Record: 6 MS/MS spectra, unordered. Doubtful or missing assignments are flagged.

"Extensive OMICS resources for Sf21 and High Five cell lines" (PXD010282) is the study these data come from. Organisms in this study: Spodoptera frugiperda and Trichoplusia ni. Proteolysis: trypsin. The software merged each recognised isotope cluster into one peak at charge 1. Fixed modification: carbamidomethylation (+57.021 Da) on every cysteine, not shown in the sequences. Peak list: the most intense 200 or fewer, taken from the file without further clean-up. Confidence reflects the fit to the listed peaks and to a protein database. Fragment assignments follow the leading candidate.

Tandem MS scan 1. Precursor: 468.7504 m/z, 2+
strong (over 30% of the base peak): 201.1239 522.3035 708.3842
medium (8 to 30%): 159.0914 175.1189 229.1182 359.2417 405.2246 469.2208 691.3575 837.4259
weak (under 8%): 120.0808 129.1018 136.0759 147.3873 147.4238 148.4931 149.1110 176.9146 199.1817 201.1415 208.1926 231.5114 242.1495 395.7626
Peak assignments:
175.12	y1 +R
359.24	y3 +AL
522.30	y4 +Y
708.38	y5 +W
837.43	y6 +E
229.12	b2 +VE
691.36	y5-NH3
201.12	a2
136.08	immonium Y
159.09	immonium W
Ranking:
1) VEWYALR	90%
Theoretical neutral mass: 935.4865 Da
Backbone bonds with an ion: 5 of 6
Source protein: protein-tyrosine-phosphatase (LOC113508568, A0A7E5X2Q1)
Stretches of unproven order: A5-L6

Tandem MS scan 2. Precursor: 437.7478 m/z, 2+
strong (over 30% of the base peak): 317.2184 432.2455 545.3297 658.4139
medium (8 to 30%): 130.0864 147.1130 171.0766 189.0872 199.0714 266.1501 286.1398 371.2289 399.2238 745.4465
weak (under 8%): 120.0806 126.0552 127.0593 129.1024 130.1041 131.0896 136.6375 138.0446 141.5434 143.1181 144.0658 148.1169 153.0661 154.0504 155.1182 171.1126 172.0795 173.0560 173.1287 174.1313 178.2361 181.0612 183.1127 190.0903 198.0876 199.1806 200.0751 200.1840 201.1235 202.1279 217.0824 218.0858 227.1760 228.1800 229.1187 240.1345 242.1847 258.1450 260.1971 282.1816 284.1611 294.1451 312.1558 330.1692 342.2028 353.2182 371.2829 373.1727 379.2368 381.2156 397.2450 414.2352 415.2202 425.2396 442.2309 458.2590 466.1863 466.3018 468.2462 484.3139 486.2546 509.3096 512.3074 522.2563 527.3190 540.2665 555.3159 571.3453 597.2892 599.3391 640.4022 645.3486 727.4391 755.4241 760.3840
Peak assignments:
147.11	y1 +K
260.20	y2 +I
317.22	y3 +G
432.25	y4 +D
545.33	y5 +L
658.41	y6 +L
745.45	y7 +S
217.08	b2 +ES
330.17	b3 +L
129.10	y1-H2O
130.09	y1-NH3
242.18	y2-H2O
414.24	y4-H2O
415.22	y4-NH3
527.32	y5-H2O
640.40	y6-H2O
727.44	y7-H2O
199.07	b2-H2O
312.16	b3-H2O
425.24	b4-H2O
540.27	b5-H2O
597.29	b6-H2O
189.09	a2
143.12	internal GI-CO
171.11	internal GI
173.06	internal DG
173.13	internal SL-CO
183.11	internal SL-H2O
199.18	internal LL-CO
201.12	internal SL
227.18	internal LL
229.12	internal LD
286.14	internal LDG
342.20	internal LLD
399.22	internal LLDG
130.10	y1-H2O 13C
131.09	y1-NH3 13C
148.12	y1 13C
174.13	internal SL-CO 13C
190.09	a2 13C
200.08	b2-H2O 13C
200.18	internal LL-CO 13C
202.13	internal SL 13C
218.09	b2 13C
228.18	internal LL 13C
Ranking:
1) ESLLDGIK	99%
Theoretical neutral mass: 873.4807 Da
Backbone bonds with an ion: 7 of 7
Stretches of unproven order: none

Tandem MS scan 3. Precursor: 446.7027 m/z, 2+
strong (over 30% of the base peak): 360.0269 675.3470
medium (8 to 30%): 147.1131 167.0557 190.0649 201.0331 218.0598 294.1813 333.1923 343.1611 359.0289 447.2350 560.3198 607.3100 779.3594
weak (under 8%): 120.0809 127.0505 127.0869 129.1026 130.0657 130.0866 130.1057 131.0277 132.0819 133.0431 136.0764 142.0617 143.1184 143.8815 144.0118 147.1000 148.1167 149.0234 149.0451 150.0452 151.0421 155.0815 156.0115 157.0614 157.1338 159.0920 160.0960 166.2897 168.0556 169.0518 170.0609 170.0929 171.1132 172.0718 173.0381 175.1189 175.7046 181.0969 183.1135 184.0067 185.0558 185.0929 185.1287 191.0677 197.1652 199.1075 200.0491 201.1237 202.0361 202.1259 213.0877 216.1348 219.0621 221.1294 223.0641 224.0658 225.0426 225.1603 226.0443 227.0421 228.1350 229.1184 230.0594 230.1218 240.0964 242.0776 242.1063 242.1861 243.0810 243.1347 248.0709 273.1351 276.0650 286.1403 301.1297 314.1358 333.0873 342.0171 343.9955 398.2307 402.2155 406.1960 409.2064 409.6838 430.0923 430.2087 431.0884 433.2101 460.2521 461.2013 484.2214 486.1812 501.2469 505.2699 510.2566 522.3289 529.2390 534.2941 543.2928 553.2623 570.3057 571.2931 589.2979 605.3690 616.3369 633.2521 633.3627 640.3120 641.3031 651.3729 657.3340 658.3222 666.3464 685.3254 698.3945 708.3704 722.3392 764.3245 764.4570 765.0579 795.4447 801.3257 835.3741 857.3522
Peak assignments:
147.11	y1 +K
333.19	y2 +W
560.32	y4 +IN
675.35	y5 +D
835.37	y6 +C
218.06	b2 +GC
333.09	b3 +D
129.10	y1-H2O
130.09	y1-NH3
430.21	y3-NH3
543.29	y4-NH3
657.33	y5-H2O
658.32	y5-NH3
409.68	y6-NH3^2+
200.05	b2-H2O
190.06	a2
343.16	internal DIN
529.24	internal DINW
133.04	immonium C(cam)
159.09	immonium W
130.11	y1-H2O 13C
148.12	y1 13C
160.10	immonium W 13C
191.07	a2 13C
219.06	b2 13C
Ranking:
1) GCDINWK	85%
Theoretical neutral mass: 891.3909 Da
Backbone bonds with an ion: 5 of 6
Source protein: Nucleosome assembly protein 1-like 1 isoform X1 (LOC113499831, A0A7E5W7I0)
Stretches of unproven order: I4-N5

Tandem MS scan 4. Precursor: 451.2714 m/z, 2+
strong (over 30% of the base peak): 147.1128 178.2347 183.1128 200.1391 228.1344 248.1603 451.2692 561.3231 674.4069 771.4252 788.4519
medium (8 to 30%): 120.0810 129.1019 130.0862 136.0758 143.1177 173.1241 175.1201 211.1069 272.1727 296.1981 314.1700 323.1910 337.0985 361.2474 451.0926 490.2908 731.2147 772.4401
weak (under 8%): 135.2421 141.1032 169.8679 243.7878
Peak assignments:
147.11	y1 +K
248.16	y2 +T
361.25	y3 +L
490.29	y4 +E
561.32	y5 +A
674.41	y6 +I
788.45	y7 +N
228.13	b2 +LN
129.10	y1-H2O
130.09	y1-NH3
771.43	y7-NH3
211.11	b2-NH3
200.14	a2
451.27	p^2+
314.17	internal IAE
Ranking:
1) LNIAELTK	99%
Theoretical neutral mass: 900.5280 Da
Backbone bonds with an ion: 7 of 7
Stretches of unproven order: none

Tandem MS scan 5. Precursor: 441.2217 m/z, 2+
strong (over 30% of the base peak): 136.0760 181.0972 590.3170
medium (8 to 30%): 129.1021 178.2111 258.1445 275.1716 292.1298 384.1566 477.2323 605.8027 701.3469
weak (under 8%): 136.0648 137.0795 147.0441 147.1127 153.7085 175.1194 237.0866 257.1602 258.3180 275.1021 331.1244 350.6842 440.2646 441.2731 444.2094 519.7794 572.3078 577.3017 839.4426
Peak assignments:
147.11	y1 +K
275.17	y2 +Q
477.23	y4 +SD
590.32	y5 +L
292.13	b2 +YQ
129.10	y1-H2O
257.16	y2-H2O
258.14	y2-NH3
572.31	y5-H2O
701.35	y6-NH3
350.68	y6-H2O^2+
275.10	b2-NH3
331.12	internal SDQ
444.21	internal QLSD
136.08	immonium Y
137.08	immonium Y 13C
Ranking:
1) YQLSDQK	75%

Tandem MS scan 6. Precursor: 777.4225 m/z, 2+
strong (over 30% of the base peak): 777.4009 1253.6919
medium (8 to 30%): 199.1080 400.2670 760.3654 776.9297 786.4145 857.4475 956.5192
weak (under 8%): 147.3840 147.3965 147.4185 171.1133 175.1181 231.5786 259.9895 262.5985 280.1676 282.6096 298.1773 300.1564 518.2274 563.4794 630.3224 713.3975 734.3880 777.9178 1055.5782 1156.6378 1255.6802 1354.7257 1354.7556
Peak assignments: none made
Ranking: none found